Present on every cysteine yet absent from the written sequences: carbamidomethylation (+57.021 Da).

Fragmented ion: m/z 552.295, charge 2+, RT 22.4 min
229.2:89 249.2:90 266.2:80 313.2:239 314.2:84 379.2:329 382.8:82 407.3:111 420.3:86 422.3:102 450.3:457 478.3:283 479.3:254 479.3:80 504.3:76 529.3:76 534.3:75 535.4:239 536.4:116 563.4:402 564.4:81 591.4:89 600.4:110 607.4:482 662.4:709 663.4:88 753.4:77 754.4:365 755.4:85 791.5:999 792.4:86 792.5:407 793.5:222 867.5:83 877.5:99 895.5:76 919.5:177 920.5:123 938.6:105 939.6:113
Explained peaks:
y6 791.5
y8 +AG 919.5
b5 450.3
b6 +L 563.4
b7 +V 662.4
b9 +EF 938.6
a5 422.3
a6 535.4
y2 or b4 313.2
b6 M+1 564.4
b7 M+1 663.4
y6 M+1 792.4
Best hit: AIAGHLVEFF - secure
Formula: C54H78N12O13
Theoretical neutral mass: 1102.5811 Da
Intensity explained: 46%
Observed mass: 1102.575 Da
Peptide ends: one end was not made by the enzyme
Residues whose order the peaks leave open: A1-I2, A3-G4, E8-F9

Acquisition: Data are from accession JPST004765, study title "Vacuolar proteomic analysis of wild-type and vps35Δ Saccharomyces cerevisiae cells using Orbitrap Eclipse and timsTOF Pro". The biological material was derived from Saccharomyces cerevisiae. Recorded for this sample: strain: BY4741; material: isolated vacuoles; genotype: wild type; time: stationary phase. The enzyme used for digestion was trypsin. MS2 resolution: low (0.5 m/z tolerance).